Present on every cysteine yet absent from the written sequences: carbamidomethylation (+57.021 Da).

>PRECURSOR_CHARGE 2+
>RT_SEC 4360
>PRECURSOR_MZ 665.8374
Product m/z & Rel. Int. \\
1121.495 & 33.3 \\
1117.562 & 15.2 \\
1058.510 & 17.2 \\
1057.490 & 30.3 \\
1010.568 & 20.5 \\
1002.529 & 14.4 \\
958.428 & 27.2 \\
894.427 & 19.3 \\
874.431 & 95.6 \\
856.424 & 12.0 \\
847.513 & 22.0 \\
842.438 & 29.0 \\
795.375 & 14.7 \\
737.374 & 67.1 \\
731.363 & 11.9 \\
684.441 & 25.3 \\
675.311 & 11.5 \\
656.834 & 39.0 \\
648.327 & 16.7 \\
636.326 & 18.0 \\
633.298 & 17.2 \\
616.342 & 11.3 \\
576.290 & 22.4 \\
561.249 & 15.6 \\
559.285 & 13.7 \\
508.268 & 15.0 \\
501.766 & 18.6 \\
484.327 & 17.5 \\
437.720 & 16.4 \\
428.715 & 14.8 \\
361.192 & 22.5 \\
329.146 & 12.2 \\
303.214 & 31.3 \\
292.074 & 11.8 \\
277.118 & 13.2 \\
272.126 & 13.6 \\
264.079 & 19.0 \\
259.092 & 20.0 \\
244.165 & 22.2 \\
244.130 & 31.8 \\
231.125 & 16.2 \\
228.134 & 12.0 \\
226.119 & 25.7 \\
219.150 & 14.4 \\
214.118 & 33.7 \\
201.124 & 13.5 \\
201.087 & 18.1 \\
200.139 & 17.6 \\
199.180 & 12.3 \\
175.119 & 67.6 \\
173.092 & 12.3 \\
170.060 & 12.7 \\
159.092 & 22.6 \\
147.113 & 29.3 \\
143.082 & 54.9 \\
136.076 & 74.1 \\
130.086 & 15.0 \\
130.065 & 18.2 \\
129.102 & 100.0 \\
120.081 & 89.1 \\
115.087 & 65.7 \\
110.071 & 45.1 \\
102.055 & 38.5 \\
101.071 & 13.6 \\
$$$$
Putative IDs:
1) GGVDKHTQFWR: 0.99
Mods: none; Monoisotopic mass: 1329.6578 Da; Precursor error: +1.8 ppm; Intensity explained: 38%; Cleavages seen: 7 of 10; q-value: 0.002; Taxon: Homo sapiens; Order not shown by the fragments: G1-V3, F9-W10
Identified fragments:
101.071: imm. Q
110.071: imm. H
120.081: imm. F
159.092: imm. W
175.119: y1
214.118: b3
272.126: int. GVD
329.146: b4
428.715: y6-H2O²⁺
437.720: y6²⁺
501.766: y7²⁺
508.268: y3
559.285: y8²⁺
576.290: b6-H2O
636.326: y4
656.834: p-H2O²⁺
737.374: y5
856.424: y6-H2O
874.431: y6
1002.529: y7
1117.562: y8

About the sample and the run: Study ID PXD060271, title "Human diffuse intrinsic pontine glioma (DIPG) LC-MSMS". Derived from Homo sapiens. The enzyme used for digestion was trypsin. Peptides were fragmented with HCD and the spectra were recorded on Q Exactive HF.